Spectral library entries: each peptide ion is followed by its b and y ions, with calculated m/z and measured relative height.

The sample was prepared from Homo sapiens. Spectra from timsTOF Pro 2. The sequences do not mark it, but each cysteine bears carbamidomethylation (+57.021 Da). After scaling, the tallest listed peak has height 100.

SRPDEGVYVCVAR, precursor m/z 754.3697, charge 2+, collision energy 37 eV
456.2201=100.0% = b4
585.2627=70.1% = b5
923.4767=68.2% = y8
604.3235=67.3% = y5
1163.5150=63.6% = b10
904.4159=62.6% = b8
505.2551=38.3% = y4
1052.5193=38.3% = y9

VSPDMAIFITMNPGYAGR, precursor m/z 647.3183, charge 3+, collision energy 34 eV
620.3151=100.0% = y6
303.1775=80.3% = y3
523.2623=67.8% = y5
734.3580=54.5% = y7
466.2408=50.6% = y4
367.6826=45.5% = y7²⁺
530.2279=40.8% = b5
601.2650=37.3% = b6
861.4175=35.6% = b8
966.4462=34.8% = y9
865.3985=33.9% = y8
714.3491=30.5% = b7
1226.5986=24.0% = y11
974.5016=12.4% = b9

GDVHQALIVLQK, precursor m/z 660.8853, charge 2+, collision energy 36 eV
912.5877=100.0% = y8
834.4468=97.2% = b8
487.3239=71.5% = y4
537.2416=54.7% = b5
1174.6578=54.2% = b11
275.1714=53.1% = y2
721.3628=52.5% = b7
608.2787=49.2% = b6
388.2554=41.9% = y3
600.4079=39.1% = y5
933.5153=24.0% = b9
409.1830=19.0% = b4

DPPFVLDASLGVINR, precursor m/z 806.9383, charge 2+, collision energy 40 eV
671.4199=100.0% = y6
457.2082=84.5% = b4
1156.6685=72.8% = y11
758.4519=56.8% = y7
558.3358=50.2% = y5
1057.6000=47.9% = y10
402.2459=46.0% = y3
784.3876=44.1% = b7
1400.7897=40.4% = y13
669.3607=39.4% = b6
829.4890=39.4% = y8
501.3144=38.0% = y4
556.2766=31.0% = b5
855.4247=31.0% = b8
944.5160=29.6% = y9
1303.7368=18.8% = y12

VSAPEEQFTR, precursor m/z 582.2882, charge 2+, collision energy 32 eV
906.4316=100.0% = y7
809.3788=82.7% = y6
680.3362=59.5% = y5
551.2936=58.4% = y4
423.2350=51.9% = y3
888.4098=43.8% = b8
977.4687=43.8% = y8
1064.5007=31.9% = y9

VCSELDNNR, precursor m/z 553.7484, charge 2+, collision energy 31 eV
631.3158=100.0% = y5
403.2048=96.4% = y3
760.3584=87.5% = y6
847.3904=86.6% = y7
518.2318=83.1% = y4
347.1384=70.6% = b3
1007.4211=46.4% = y8

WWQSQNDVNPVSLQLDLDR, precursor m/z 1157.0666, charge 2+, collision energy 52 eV
959.5156=100.0% = y8
759.3995=88.4% = y6
1483.7751=86.3% = y13
1597.8180=83.2% = y14
1158.4963=82.1% = b9
403.2299=70.5% = y3
1368.7482=68.4% = y12
518.2569=66.3% = y4
588.2565=61.0% = b4
631.3409=61.0% = y5
1155.6368=61.0% = y10
1269.6797=60.0% = y11
716.3151=47.4% = b5
1044.4534=37.9% = b8